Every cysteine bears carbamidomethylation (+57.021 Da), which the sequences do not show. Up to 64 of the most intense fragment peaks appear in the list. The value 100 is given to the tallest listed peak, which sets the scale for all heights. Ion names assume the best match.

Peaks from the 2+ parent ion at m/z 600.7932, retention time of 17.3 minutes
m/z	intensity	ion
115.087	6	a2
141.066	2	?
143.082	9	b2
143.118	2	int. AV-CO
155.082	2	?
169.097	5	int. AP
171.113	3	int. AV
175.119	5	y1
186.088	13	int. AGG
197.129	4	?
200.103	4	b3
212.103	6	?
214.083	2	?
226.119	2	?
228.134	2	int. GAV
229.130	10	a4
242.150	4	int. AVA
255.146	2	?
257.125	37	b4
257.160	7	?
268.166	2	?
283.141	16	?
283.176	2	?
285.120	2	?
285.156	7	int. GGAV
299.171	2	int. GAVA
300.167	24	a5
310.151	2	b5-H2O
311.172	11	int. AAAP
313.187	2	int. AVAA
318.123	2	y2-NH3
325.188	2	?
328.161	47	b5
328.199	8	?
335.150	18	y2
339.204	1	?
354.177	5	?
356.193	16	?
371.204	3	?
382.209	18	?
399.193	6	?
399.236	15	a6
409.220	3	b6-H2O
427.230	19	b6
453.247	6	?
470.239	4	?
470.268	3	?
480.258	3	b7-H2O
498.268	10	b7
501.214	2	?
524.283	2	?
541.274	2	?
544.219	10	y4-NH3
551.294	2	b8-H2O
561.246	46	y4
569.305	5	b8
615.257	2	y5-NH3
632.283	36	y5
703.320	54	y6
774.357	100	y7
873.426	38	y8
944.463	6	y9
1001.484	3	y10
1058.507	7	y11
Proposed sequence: AAGGAVAAAPECR
Conf.: very high, 99%
Mods: only the fixed ones; Molecular formula: C48H81N17O17S; Calculated mass: 1199.5717 Da; Precursor mass error: +0.1 ppm; Intensity explained: 82%; Backbone bonds with an ion: 10 of 12; Order not shown by the fragments: P10-E11

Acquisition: Sample conditions: run type: standard. Fragmentation was carried out by HCD. Origin: chemical peptide synthesis.